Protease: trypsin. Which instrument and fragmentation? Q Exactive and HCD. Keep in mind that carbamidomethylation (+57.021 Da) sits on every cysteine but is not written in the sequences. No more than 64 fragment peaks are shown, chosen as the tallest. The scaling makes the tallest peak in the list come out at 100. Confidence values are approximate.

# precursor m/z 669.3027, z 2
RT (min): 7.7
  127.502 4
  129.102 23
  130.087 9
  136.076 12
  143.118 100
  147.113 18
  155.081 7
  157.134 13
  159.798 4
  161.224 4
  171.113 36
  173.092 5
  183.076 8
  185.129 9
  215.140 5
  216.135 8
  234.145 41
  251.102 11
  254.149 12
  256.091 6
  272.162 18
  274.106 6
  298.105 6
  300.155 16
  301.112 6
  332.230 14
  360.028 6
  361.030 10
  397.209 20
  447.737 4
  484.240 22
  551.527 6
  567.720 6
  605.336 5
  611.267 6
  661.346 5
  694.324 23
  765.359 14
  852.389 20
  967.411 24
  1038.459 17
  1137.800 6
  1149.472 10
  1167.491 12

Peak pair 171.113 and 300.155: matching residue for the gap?
A gap of 129.042 fits glutamate (E), residue mass 129.043.

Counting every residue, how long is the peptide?
Length: 13 residues.

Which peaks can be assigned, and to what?
129.102 -> y1-H2O | 130.087 -> y1-NH3 | 143.118 -> a2 | 147.113 -> y1 | 171.113 -> b2 | 272.162 -> a3 | 300.155 -> b3 | 332.230 -> y3 | 694.324 -> y6 | 765.359 -> y7 | 852.389 -> y8 | 967.411 -> y9 | 1038.459 -> y10 | 1149.472 -> y11-H2O | 1167.491 -> y11

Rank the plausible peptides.
GIEADSASCDGKK - 99%